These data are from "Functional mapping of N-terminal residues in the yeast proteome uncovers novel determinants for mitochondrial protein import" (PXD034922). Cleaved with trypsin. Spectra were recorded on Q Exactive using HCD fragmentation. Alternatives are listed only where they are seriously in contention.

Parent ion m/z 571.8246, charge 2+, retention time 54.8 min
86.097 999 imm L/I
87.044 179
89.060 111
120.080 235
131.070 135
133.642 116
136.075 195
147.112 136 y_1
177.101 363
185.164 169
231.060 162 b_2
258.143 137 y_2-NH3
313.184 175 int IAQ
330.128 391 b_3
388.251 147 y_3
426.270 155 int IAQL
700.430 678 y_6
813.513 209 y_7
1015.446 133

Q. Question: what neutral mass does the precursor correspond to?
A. The calculation (m/z − 1.00728) × 2 returns 1141.635 Da.

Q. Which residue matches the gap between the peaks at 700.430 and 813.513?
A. Peak-to-peak difference 113.083; matches leucine or isoleucine (L/I), residue mass 113.084.

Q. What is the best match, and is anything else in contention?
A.
* DDVIAQLIQK [confident, 99%]

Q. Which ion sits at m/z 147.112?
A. At m/z 147.112 the ion is y_1, which denotes the last residue (K), charge 1+.